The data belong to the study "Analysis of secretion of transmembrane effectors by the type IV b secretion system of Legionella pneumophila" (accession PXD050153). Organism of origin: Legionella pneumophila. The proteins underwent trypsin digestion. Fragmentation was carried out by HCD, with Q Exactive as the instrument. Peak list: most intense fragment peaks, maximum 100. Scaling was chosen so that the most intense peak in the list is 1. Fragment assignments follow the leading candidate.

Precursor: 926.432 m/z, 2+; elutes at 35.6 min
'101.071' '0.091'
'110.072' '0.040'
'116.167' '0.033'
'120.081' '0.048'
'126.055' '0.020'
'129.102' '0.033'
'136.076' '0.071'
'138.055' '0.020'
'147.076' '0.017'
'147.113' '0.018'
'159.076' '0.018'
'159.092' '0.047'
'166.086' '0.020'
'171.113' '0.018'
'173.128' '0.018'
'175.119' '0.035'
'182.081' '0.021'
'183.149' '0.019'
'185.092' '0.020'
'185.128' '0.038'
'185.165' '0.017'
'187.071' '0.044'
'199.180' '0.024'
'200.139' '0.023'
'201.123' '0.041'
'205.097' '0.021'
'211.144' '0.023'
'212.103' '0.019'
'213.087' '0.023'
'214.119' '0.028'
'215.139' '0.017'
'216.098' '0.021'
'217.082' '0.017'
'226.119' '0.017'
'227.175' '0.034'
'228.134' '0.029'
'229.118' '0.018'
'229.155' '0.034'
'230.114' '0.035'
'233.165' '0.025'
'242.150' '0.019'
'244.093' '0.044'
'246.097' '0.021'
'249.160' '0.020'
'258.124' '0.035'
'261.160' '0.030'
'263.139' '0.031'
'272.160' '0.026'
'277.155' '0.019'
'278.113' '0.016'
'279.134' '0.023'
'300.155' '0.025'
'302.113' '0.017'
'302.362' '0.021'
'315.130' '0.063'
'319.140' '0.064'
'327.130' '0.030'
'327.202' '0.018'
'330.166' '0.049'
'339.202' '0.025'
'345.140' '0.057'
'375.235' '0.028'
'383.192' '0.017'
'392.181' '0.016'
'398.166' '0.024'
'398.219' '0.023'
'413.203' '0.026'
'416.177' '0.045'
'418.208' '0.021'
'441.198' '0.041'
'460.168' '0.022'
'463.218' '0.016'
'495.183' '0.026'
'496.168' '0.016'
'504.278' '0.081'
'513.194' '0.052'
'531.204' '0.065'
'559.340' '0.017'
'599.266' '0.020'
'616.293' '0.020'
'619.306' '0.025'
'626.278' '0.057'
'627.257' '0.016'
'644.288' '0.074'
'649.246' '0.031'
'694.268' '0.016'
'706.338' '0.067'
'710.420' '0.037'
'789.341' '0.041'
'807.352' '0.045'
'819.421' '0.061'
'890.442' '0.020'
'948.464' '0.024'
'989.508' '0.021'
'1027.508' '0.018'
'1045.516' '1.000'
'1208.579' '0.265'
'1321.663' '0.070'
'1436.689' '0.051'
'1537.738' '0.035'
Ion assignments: 175.119 (y1); 375.235 (y3); 504.278 (y4); 619.306 (y5); 706.338 (y6); 819.421 (y7); 948.464 (y8); 1045.516 (y9); 1208.579 (y10); 1321.663 (y11); 1436.689 (y12); 1537.738 (y13); 187.071 (b2); 315.130 (b3); 416.177 (b4); 531.204 (b5); 644.288 (b6); 807.352 (b7); 1027.508 (y9-H2O); 398.166 (b4-H2O); 513.194 (b5-H2O); 626.278 (b6-H2O); 627.257 (b6-NH3); 789.341 (b7-H2O); 159.076 (a2); 616.293 (a6); 173.128 (internal LS-CO); 201.123 (internal LS); 212.103 (internal QT-H2O); 216.098 (internal DQ-CO); 217.082 (internal TD); 229.118 (internal DL); 230.114 (internal QT); 244.093 (internal DQ); 249.160 (internal LY-CO); 277.155 (internal LY); 327.130 (internal DQT-H2O); 330.166 (internal TDL); 345.140 (internal DQT); 392.181 (internal DLY); 460.168 (internal DQTD); 101.071 (imm(Q)); 136.076 (imm(Y))
What it could be:
* ADQTDLYPELSDELSR - 99%
Modifications: none; Molecular formula: C78H122N20O32; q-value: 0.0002; Neutral mass: 1850.849 Da; Residues whose order the peaks leave open: A1-D2, L14-S15